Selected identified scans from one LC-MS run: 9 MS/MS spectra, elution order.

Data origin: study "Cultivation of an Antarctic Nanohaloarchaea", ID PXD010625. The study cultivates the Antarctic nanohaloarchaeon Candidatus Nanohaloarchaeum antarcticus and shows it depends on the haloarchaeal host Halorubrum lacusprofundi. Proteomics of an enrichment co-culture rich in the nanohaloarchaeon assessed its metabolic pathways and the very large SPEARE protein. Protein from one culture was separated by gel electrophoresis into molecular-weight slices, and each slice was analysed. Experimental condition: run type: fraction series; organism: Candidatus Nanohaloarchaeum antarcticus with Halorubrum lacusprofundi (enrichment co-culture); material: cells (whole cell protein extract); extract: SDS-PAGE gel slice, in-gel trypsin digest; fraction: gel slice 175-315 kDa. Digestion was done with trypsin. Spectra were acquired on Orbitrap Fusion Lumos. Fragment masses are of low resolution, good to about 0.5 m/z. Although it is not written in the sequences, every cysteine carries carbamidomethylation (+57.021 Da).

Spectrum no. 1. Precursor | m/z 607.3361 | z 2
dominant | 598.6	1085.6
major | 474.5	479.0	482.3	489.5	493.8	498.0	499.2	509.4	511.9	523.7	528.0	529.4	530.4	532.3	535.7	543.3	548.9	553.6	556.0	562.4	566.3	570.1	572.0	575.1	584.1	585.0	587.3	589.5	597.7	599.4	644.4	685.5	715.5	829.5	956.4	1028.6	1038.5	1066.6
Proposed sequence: KGAQNADVIAAR
Match probability: 99%
Competing matches: -
Molecular formula: C50H88N18O17 | Calculated mass: 1212.6575 Da | Matched intensity: 35% | Residues the ladder does not order: A3-Q4, V8-R12
Matched peaks: 1085.6 [y11], 598.6 [precursor-18(2+)], 1028.6 [y10], 829.5 [y8], 715.5 [y7], 482.3 [b5-17], 644.4 [y6], 543.3 [y11(2+)], 685.5 [b7], 529.4 [y5], 499.2 [b5]

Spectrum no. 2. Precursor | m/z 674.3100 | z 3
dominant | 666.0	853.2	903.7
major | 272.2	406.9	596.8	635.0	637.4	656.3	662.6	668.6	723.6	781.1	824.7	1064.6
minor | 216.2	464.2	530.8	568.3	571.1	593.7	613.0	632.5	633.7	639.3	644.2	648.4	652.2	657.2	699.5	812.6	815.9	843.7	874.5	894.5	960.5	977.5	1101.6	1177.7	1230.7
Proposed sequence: TNTGSDDGSGSDDIPSIARR
Match probability: 99%
Competing matches: -
Molecular formula: C78H129N27O36 | Calculated mass: 2019.9094 Da | Matched intensity: 61% | Residues the ladder does not order: G10-D12, P15-R20
Matched peaks: 903.7 [y18(2+)], 853.2 [y17(2+)], 666.0 [y13(2+)], 781.1 [y15(2+)], 723.6 [y14(2+)], 824.7 [y16(2+)], 668.6 [precursor-18(3+)], 406.9 [y7(2+)], 637.4 [y12(2+)], 216.2 [b2], 812.6 [y7], 960.5 [y19(2+)], 894.5 [y18-18(2+)], 593.7 [y11(2+)], 699.5 [y6], 464.2 [y8(2+)]

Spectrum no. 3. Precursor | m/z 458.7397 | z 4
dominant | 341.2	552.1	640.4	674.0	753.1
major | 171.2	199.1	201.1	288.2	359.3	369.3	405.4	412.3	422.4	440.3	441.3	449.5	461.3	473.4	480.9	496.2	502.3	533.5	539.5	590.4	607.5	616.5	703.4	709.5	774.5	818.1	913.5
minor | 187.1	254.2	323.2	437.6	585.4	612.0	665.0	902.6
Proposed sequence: VVESADEAEKALESAKR
Match probability: 99%
Competing matches: -
Molecular formula: C76H130N22O30 | Calculated mass: 1830.9323 Da | Matched intensity: 50% | Residues the ladder does not order: A8-E9, S14-R17
Matched peaks: 753.1 [y14(2+)], 674.0 [y12(2+)], 552.1 [y10(2+)], 709.5 [y13(2+)], 171.2 [a2], 616.5 [y11(2+)], 590.4 [y5], 449.5 [y12(3+)], 774.5 [y7], 607.5 [y11-18(2+)], 703.4 [y6], 461.3 [y4], 199.1 [b2], 502.3 [y14(3+)], 473.4 [y13(3+)], 665.0 [y12-18(2+)], 902.6 [y8]

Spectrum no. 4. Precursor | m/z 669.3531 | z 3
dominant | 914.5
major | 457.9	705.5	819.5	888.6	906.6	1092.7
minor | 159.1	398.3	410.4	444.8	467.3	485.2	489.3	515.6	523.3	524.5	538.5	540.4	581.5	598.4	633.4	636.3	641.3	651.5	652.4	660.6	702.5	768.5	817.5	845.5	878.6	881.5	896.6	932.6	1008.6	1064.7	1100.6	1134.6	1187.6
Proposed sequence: QRLPPLNSWPDNVNLDK
Match probability: 99%
Competing matches: -
Molecular formula: C89H140N26O27 | Calculated mass: 2005.0381 Da | Matched intensity: 69% | Residues the ladder does not order: Q1-L3, P4-L6, N12-V13, N14-K17
Matched peaks: 914.5 [y8], 906.6 [b8], 457.9 [y8(2+)], 888.6 [b8-18], 819.5 [b7], 705.5 [b6], 1092.7 [b9], 651.5 [y11(2+)], 159.1 [W immonium], 878.6 [a8], 1064.7 [a9], 398.3 [b3], 817.5 [y7], 702.5 [y6], 1100.6 [y9], 1187.6 [y10], 489.3 [y4], 467.3 [a4], 410.4 [b7(2+)], 444.8 [b8-18(2+)]

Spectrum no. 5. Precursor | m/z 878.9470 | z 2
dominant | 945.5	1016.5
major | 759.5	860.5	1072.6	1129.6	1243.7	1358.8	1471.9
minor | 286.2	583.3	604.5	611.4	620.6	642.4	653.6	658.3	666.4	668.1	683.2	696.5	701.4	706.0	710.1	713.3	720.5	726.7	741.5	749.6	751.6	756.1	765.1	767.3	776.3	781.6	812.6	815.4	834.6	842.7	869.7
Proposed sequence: VWIDNLAPEDVAASTR
Match probability: 90%
Competing matches: -
Molecular formula: C77H121N21O26 | Calculated mass: 1755.8792 Da | Matched intensity: 50% | Residues the ladder does not order: V1-W2, P8-D10, V11-R16
Matched peaks: 945.5 [y9], 1016.5 [y10], 1358.8 [y13], 1471.9 [y14], 1129.6 [y11], 1243.7 [y12], 286.2 [b2], 604.5 [y6], 741.5 [b6], 701.4 [y7-18], 611.4 [b5-17], 812.6 [b7]

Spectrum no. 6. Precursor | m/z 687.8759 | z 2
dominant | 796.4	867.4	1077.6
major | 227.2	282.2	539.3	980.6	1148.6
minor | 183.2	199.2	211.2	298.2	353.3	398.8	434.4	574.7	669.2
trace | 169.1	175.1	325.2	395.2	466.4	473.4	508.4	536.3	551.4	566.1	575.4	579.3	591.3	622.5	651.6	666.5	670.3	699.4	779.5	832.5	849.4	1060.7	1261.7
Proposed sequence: LLAPIAPYMTER
Match probability: 99%
Competing matches: -
Molecular formula: C63H103N15O17S | Calculated mass: 1373.7377 Da | Matched intensity: 84% | Residues the ladder does not order: M9-E11
Matched peaks: 1077.6 [y9], 796.4 [y6], 867.4 [y7], 539.3 [y9(2+)], 1148.6 [y10], 980.6 [y8], 227.2 [b2], 199.2 [a2], 434.4 [y7(2+)], 398.8 [y6(2+)], 298.2 [b3], 699.4 [y5], 579.3 [b6], 779.5 [y6-17], 1261.7 [y11], 508.4 [b5], 395.2 [b4], 551.4 [a6], 849.4 [y7-18], 536.3 [y4], 1060.7 [y9-17], 175.1 [y1]

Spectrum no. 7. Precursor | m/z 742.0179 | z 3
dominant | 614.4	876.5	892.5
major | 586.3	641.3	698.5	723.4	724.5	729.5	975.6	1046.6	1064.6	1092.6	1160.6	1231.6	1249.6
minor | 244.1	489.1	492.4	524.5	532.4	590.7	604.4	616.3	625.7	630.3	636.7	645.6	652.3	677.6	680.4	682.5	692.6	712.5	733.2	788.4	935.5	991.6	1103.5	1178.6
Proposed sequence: GQQESEEFEGGAVFDPITGVK
Match probability: 90%
Competing matches: -
Molecular formula: C97H146N24O36 | Calculated mass: 2223.0332 Da | Matched intensity: 53% | Residues the ladder does not order: G1-E7, P16-K21
Matched peaks: 876.5 [y8], 614.4 [y6], 729.5 [y7], 975.6 [y9], 1160.6 [y12], 1249.6 [b12], 641.3 [b6-18], 1046.6 [y10], 1103.5 [b10-18], 625.7 [b12(2+)], 645.6 [y13(2+)], 712.5 [y7-17], 935.5 [b8], 1178.6 [b11], 616.3 [b12-18(2+)], 788.4 [b7]

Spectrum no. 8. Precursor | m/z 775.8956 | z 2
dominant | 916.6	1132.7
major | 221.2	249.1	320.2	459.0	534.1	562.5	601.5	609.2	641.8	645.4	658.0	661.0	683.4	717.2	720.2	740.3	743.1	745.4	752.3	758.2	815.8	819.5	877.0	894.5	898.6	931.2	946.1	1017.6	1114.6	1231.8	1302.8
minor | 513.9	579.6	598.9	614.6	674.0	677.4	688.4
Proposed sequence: TFAVDTPPLFASER
Match probability: 99%
Competing matches: -
Molecular formula: C71H107N17O22 | Calculated mass: 1549.7777 Da | Matched intensity: 50% | Residues the ladder does not order: T1-F2, P8-L9, F10-R14
Matched peaks: 916.6 [y8], 1132.7 [y10], 1017.6 [y9], 1231.8 [y11], 819.5 [y7], 459.0 [y8(2+)], 320.2 [b3], 1302.8 [y12], 221.2 [a2], 1114.6 [y10-18], 898.6 [y8-18], 609.2 [y5], 249.1 [b2], 534.1 [b5]

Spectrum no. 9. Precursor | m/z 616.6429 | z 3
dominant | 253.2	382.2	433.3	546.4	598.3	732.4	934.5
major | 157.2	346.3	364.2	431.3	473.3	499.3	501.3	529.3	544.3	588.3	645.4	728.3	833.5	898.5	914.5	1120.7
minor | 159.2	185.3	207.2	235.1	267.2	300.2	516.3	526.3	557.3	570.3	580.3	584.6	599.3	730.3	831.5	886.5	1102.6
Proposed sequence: AIDAEDLWTTSVLSGNR
Match probability: 99%
Competing matches: -
Molecular formula: C79H126N22O29 | Calculated mass: 1846.9061 Da | Matched intensity: 51% | Residues the ladder does not order: A1-I2, A4-L7, G15-R17
Matched peaks: 546.4 [y5], 433.3 [y4], 934.5 [y9], 732.4 [y7], 833.5 [y8], 645.4 [y6], 157.2 [a2 or y1-18], 1120.7 [y10], 346.3 [y3], 914.5 [b8], 529.3 [y5-17], 728.3 [b7], 499.3 [b9-18(2+)], 185.3 [b2], 1102.6 [y10-18], 300.2 [b3], 159.2 [W immonium]